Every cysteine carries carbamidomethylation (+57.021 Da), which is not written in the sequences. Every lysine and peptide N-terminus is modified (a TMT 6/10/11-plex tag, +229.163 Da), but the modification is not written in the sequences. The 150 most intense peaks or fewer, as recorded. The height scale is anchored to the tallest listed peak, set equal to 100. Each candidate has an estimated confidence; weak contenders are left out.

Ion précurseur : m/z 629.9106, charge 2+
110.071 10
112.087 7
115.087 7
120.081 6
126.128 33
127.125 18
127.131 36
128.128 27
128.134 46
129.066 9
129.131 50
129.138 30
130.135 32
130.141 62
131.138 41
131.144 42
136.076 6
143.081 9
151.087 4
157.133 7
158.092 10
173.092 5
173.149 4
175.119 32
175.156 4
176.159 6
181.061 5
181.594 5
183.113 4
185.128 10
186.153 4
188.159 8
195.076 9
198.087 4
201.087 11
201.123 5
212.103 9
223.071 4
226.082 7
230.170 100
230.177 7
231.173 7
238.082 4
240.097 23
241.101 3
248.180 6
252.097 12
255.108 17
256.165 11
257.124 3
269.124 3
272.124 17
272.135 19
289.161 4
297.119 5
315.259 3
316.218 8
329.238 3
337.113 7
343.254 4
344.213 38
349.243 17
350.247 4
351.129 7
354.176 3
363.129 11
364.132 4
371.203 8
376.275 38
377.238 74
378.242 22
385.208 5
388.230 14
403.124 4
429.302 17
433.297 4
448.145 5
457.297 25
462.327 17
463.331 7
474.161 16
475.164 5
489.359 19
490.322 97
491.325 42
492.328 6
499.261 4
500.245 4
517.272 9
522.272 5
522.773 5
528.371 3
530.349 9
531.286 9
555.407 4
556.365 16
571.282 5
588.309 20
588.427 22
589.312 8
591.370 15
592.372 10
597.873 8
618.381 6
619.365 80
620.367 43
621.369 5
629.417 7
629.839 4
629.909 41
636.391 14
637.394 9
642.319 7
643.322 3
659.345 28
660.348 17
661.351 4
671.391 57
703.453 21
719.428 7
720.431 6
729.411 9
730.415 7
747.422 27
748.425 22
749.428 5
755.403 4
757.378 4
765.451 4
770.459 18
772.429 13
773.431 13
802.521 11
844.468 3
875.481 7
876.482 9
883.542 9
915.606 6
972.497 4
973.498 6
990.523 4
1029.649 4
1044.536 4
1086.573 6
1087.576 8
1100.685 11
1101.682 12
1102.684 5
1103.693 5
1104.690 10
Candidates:
- NLVDVLK (0.99)
Chemical formula: C52[13C]8H105N11[15N]2O15
Bond coverage: 6 of 6
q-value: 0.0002
Neutral mass: 1257.807 Da
Residues whose order the peaks leave open: none
Ion assignments:
- intact tag, 230.170
- tag reporter, 130.141
- b4, 671.391
- tag reporter, 129.131
- tag reporter, 128.134
- tag reporter, 131.144
- precursor²⁺, 629.909
- tag reporter, 131.138
- b1, 344.213
- y1, 376.275
- tag reporter, 127.131
- tag reporter, 126.128
- tag reporter, 130.135
- tag reporter, 129.138
- tag reporter, 128.128
- b2, 457.297
- y3, 588.427
- y4, 703.453
- y2, 489.359
- b5, 770.459
- tag reporter, 127.125
- a2, 429.302
- b3, 556.365
- y5, 802.521
- b6, 883.542
- a1, 316.218
- intact tag+i, 231.173
- y6, 915.606
- a3, 528.371

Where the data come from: The sample derives from Sus scrofa domesticus. Sample conditions: material: lung tissue; tmt mix: control and hydrogen sulfide inhalation lung samples; fraction: fraction 4. For digestion, trypsin was used. Instrument = Orbitrap Fusion Lumos; fragmentation = HCD.